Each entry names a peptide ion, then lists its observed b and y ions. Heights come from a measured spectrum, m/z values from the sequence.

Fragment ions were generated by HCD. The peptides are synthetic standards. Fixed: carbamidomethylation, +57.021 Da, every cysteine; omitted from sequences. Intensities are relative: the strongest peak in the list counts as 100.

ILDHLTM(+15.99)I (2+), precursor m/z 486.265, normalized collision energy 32
858.4390/38 y7
840.4284/50 b7
745.3549/40 y6
693.3930/69 b6
630.3279/12 y5
592.3453/34 b5
479.2613/58 b4
380.1850/6 y3
347.2001/17 b6^2
279.1373/28 y2
240.1343/7 b4^2
227.1754/40 b2
132.1019/100 y1

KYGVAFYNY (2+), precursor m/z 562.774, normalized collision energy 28
943.4672/38 b8
829.4243/47 b7
677.2930/2 y5
666.3610/100 b6
606.2559/2 y4
519.2925/31 b5
472.2372/1 b8^2
459.1874/10 y3
448.2554/21 b4
415.2158/2 b7^2
349.1870/2 b3
333.6841/1 b6^2
296.1241/42 y2
292.1656/6 b2
182.0812/73 y1

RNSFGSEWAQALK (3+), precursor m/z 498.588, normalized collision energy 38
1035.4642/3 b9
964.4272/5 b8
932.4836/3 y8
845.4516/10 y7
778.3478/83 b7
716.4090/61 y6
649.3052/41 b6
562.2732/83 b5
530.3297/100 y5
505.2518/36 b4
459.2926/29 y4
358.1833/71 b3
331.2340/44 y3
260.1969/41 y2
253.1295/3 b4^2
230.1499/3 y4^2
147.1128/66 y1

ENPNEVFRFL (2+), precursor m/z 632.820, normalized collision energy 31
1021.5466/100 y8
924.4938/70 y7
810.4509/36 y6
681.4083/53 y5
582.3398/67 y4
511.2769/78 y8^2
435.2714/20 y3
341.1456/33 b3
244.0928/21 b2
132.1019/8 y1

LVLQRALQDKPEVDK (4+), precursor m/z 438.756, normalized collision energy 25
713.8860/2 y12^2
587.3035/6 y5
546.9773/24 y14^3
513.9545/100 y13^3
476.2598/5 y12^3
433.5736/1 y11^3
358.2029/1 y6^2
294.1554/1 y5^2
213.1598/8 b2
147.1128/2 y1

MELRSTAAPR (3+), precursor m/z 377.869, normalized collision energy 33
602.3256/23 y6
530.2755/1 b4
515.2936/8 y5
500.7803/100 y9^2
436.2591/89 y8^2
414.2459/18 y4
379.7170/9 y7^2
343.2088/10 y3
272.1717/15 y2
261.0904/4 b2
175.1190/27 y1
136.5895/1 y2^2

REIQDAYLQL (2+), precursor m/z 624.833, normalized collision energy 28
1117.5636/8 b9
989.5051/56 b8
876.4210/100 b7
713.3577/49 b6
642.3206/15 b5
527.2936/4 b4
495.2562/5 b8^2
438.7141/9 b7^2
399.2350/2 b3
373.2445/5 y3
357.1825/9 b6^2
321.6639/2 b5^2
260.1605/19 y2
132.1019/3 y1

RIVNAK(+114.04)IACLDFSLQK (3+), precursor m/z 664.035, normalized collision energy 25
1194.6188/28 y10
1081.5347/100 y9
1010.4976/92 y8
980.6000/12 b8
922.4960/12 b15^2
909.5629/18 b7
858.4667/8 b14^2
850.4669/43 y7
801.9247/6 b13^2
796.4788/39 b6
758.4086/7 b12^2
737.3828/43 y6
684.8745/14 b11^2
627.3610/8 b10^2
622.3559/19 y5
597.8130/7 y10^2
570.8190/15 b9^2
554.3409/31 b5
505.7524/11 y8^2
490.8036/29 b8^2
483.3038/14 b4
475.2875/13 y4
455.2851/30 b7^2
398.7430/31 b6^2
369.2609/14 b3
275.1714/7 y2
147.1128/19 y1

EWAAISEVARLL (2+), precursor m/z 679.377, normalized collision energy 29
1113.5687/6 b10
1042.6255/41 y10
971.5884/31 y9
900.5513/39 y8
787.4672/100 y7
700.4352/17 y6
571.3926/14 y5
571.2875/5 b5
472.3242/13 y4
458.2034/15 b4
401.2871/7 y3
387.1663/20 b3
316.1292/15 b2
245.1860/4 y2
132.1019/8 y1

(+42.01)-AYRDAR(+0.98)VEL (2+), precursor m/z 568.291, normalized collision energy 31
1004.4796/28 b8
875.4370/77 b7
776.3686/100 b6
619.2834/37 b5
548.2463/8 b4
388.6879/13 b6^2
360.2129/5 y3
310.1454/4 b5^2
261.1445/15 y2
132.1019/54 y1

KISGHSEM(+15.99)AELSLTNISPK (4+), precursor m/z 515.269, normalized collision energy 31
1086.4884/9 b10
972.5724/3 y9
957.4459/6 b9
859.4883/20 y8
772.4564/23 y7
750.8718/2 b14^2
739.3734/2 b7
700.3480/2 b13^2
659.3723/99 y6
643.8059/34 b12^2
610.3307/2 b6
600.2899/32 b11^2
558.3246/51 y5
543.7479/100 b10^2
523.2987/5 b5
479.2266/50 b9^2
467.2344/1 b13^3
444.2816/19 y4
443.7080/23 b8^2
429.5397/7 b12^3
386.7318/1 y7^2
386.2398/1 b4
370.1903/5 b7^2
362.8343/2 b10^3
331.1976/49 y3
330.1898/6 y6^2
262.1530/1 b5^2
244.1656/54 y2
242.1863/2 b2
147.1128/11 y1